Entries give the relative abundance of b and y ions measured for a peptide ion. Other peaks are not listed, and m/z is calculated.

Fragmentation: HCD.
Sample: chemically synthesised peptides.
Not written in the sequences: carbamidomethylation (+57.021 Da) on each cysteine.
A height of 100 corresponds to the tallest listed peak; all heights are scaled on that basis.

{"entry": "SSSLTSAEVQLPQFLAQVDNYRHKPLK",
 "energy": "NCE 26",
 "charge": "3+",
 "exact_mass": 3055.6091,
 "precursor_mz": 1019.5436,
 "mzs": [175.071,262.103,357.250,375.187,476.235,485.345,563.267,634.304,699.386,734.905,763.347,862.415,864.981,977.536,990.474,1034.078,1055.611,1098.108,1103.558,1147.642,1212.163,1247.682,1286.643,1291.198,1341.722],
 "intensities": [5,16,26,10,24,4,8,10,4,4,15,10,8,100,5,42,10,51,10,43,42,26,5,46,25],
 "assignment": ["b2","b3","y3","b4","b5","y4","b6","b7","y11++","y12++","b8","b9","y14++","y16++","b10","y17++","y8","y18++","b11","y19++","y20++","y21++","b23++","y22++","y23++"]}

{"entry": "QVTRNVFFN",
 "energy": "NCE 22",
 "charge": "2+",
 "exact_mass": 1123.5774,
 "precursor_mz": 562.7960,
 "mzs": [133.061,228.134,280.129,349.701,423.235,427.198,485.283,496.769,526.266,599.326,698.394,796.410,845.463,897.458,992.531,996.526],
 "intensities": [64,17,100,10,30,27,19,34,1,3,38,3,93,30,49,1],
 "assignment": ["y1","b2","y2","b6++","b7++","y3","b4","b8++","y4","b5","b6","y6","b7","y7","b8","y8"]}

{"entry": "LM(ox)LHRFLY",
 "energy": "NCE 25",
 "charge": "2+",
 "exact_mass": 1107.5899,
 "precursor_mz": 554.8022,
 "mzs": [182.081,261.127,295.165,334.189,368.200,374.211,407.723,424.742,464.265,498.260,511.270,598.335,667.371,735.394,814.439,848.478,927.523],
 "intensities": [8,53,15,3,3,10,47,16,100,29,10,21,12,38,8,73,3],
 "assignment": ["y1","b2","y2","b5++","y5++","b3","b6++","y6++","b7++","y7++","b4","y4","b5","y5","b6","y6","b7"]}

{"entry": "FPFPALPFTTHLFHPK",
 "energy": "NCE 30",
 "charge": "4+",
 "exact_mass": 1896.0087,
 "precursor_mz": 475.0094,
 "mzs": [147.113,244.166,245.128,381.224,389.722,392.197,408.889,440.245,489.250,490.769,528.293,560.287,564.303,612.830,641.377,669.372,673.371,778.436,879.484,980.531,1127.600],
 "intensities": [8,55,42,9,9,18,42,7,11,17,12,100,32,74,14,3,13,13,10,15,5],
 "assignment": ["y1","y2","b2","y3","y6++","b3","y10+++","y7++","b4","y8++","y4","b5","y9++","y10++","y5","y11++","b6","y6","y7","y8","y9"]}